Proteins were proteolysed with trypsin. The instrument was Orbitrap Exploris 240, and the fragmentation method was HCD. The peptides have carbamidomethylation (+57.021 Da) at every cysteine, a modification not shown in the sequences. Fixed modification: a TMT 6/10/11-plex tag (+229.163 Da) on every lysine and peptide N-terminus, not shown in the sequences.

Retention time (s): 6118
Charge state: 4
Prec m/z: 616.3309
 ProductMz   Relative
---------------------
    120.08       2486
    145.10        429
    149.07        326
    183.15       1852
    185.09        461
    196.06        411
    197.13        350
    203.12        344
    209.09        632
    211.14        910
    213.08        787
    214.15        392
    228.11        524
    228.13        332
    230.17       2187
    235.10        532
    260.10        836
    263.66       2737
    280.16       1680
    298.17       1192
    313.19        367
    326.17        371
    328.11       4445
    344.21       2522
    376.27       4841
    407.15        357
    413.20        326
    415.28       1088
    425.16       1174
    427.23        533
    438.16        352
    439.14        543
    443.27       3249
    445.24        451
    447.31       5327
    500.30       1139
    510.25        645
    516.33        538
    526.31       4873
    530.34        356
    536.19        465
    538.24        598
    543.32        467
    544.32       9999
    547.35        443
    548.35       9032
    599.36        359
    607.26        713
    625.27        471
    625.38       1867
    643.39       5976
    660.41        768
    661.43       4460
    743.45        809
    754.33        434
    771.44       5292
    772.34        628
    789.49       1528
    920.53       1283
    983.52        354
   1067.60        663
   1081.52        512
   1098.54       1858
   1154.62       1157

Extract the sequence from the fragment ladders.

The precursor's neutral mass is 2461.294 Da, given m/z 616.3309 and charge 4+.

Series: y; read from: C-terminus; start: water plus a proton (19.018):
y1 376.27: +357.25 = K(+229.16)
y2 447.31: +71.04 = A
y3 548.35: +101.04 = T
y4 661.43: +113.08 = L/I
y5 789.49: +128.06 = Q
y6 920.53: +131.04 = M
y7 1067.60: +147.07 = F
y8 1154.62: +87.02 = S
The whole peptide (MH+) lies 1307.68 above the last y ion, matching a gap of unknown composition

b series | from N-terminus | start H+ (1.007):
b1 344.21: +343.20 = N with the terminal +229.16
b2 443.27: +99.06 = V
b3 544.32: +101.05 = T
b4 643.39: +99.07 = V
b5 771.44: +128.05 = Q
b7 983.52: +212.08 = a gap that may be D + P (this step gives no order)
b8 1098.54: +115.02 = D

Given the precursor mass, the b ion at 1098.54 and the y ion at 1154.62 break bonds that are 210.15 apart: a gap that may be L/I + P (this step gives no order)

Reading, N- to C-terminus: NVTVQ<212.08>D<210.15>SFMQLTAK (unresolved stretches are given as masses). Each L may be isoleucine.

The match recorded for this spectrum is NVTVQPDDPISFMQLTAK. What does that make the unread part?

PD weighs 212.080, for the gap of 212.08.
PI weighs 210.137, for the gap of 210.15.
Whole peptide: calculated 2461.329 Da, measured 2461.294.

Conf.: 0.99
Explained peaks:
544.32  b3
548.35  y3
643.39  b4
447.31  y2
771.44  b5
526.31  b3-H2O
376.27  y1
661.43  y4
328.11  int. PDD
443.27  b2
344.21  b1
120.08  immonium F
230.17  intact tag
625.38  b4-H2O
1098.54  b8
183.15  int. PI-CO
280.16  int. PIS-H2O
789.49  y5
920.53  y6
298.17  int. PIS
425.16  int. PDDP
1154.62  y8
415.28  a2
211.14  int. PI
260.10  int. MQ
743.45  a5
213.08  int. PD
1067.60  y7
538.24  int. PDDPI
516.33  a3
235.10  int. SF
1081.52  b8-NH3
625.27  int. PDDPIS
185.09  int. PD-CO
445.24  int. PISF
326.17  int. DPI
530.34  y3-H2O
983.52  b7
228.13  int. VQ
413.20  int. DPIS